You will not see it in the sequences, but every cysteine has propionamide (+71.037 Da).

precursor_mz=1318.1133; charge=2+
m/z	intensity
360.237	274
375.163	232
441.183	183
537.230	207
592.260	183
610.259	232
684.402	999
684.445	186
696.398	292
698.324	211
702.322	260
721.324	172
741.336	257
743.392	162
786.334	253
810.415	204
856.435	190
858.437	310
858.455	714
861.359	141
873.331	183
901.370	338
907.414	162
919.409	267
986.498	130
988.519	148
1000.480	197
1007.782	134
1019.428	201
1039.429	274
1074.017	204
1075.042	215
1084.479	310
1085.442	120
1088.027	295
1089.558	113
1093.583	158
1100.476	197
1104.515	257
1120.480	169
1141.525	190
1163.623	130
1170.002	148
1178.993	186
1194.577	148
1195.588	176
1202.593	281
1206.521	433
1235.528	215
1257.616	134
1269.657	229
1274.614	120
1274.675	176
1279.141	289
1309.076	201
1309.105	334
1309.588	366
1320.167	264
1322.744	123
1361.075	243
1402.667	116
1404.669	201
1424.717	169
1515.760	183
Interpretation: LLEDSNMDTTLEADTGACPEVLAR
Chance of being right: 90%
Other contenders: none in contention
Mods: only the fixed ones
Elemental formula: C108H179N29O43S2
Calculated mass: 2634.2153 Da
Precursor error: -1.2 ppm
From protein: RasGAP-activating-like protein 1 (RASAL1, O95294)
Residues: 744-767
Protein's organism: Homo sapiens
Peak assignments: {"684.402": "y6", "858.455": "y7", "986.498": "y9", "1202.593": "y11", "1402.667": "y13", "1515.760": "y14", "1019.428": "b9", "1120.480": "b10", "786.334": "b7-NH3", "901.370": "b8-NH3", "1309.105": "p-H2O++", "1309.588": "p-NH3++"}

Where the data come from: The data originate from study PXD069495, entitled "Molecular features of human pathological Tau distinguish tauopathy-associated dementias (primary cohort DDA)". Organism: Homo sapiens. Sample conditions: material: cerebral cortex; clinical group: chronic traumatic encephalopathy; extract: sarkosyl-insoluble fraction. Protease for the digest: trypsin. The experiment used timsTOF Pro as its mass spectrometer.